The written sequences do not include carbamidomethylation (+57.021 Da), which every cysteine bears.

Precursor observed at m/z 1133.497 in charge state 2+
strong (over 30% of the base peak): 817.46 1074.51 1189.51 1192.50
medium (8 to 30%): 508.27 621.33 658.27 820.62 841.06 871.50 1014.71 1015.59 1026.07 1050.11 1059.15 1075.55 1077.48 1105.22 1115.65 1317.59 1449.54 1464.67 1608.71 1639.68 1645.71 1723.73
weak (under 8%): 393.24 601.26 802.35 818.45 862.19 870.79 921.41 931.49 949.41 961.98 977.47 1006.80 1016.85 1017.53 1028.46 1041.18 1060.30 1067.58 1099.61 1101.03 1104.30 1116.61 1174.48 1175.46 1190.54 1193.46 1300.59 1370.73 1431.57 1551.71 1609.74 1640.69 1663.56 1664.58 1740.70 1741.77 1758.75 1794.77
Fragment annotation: 393.24 -> y3, 508.27 -> y4, 621.33 -> y5, 658.27 -> b6, 802.35 -> b8, 817.46 -> y7, 818.45 -> y7 13C, 921.41 -> a9, 931.49 -> b9-H2O, 949.41 -> b9, 961.98 -> y17++, 977.47 -> y8, 1026.07 -> y18++, 1050.11 -> b19-H2O++, 1059.15 -> b19++, 1074.51 -> y9, 1075.55 -> y9 13C, 1077.48 -> b10, 1174.48 -> b11-H2O, 1189.51 -> y10, 1190.54 -> y10 13C, 1192.50 -> b11, 1193.46 -> b11 13C, 1300.59 -> y11-NH3, 1317.59 -> y11, 1431.57 -> b13-H2O, 1449.54 -> b13, 1464.67 -> y12, 1551.71 -> y13, 1608.71 -> y14, 1609.74 -> y14 13C, 1645.71 -> b15, 1723.73 -> y15, 1740.70 -> b16-H2O, 1758.75 -> b16, 1794.77 -> y16
Peptide: SQQQADGSFQDPCPVLDRSM (confident)
Mods: only the fixed ones
Theoretical neutral mass: 2264.9790 Da
Backbone bonds with an ion: 16 of 19
Protein: Complement C4-A (C4A, P0C0L4)
Position in protein: 1109-1128
Protein's organism: Homo sapiens

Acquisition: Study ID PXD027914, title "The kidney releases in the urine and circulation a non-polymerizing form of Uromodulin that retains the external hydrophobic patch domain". In terms of species, the sample is from Homo sapiens. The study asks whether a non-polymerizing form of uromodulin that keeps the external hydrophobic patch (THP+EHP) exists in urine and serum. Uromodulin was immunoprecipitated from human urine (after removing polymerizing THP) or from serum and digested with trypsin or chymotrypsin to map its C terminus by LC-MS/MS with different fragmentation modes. Sample conditions: method: Orbitrap Fusion Lumos, chymotrypsin digest, CID. Peptides were generated by digestion with chymotrypsin. Ion dissociation was performed by CID. Low-resolution MS/MS; allow 0.5 m/z on fragment masses.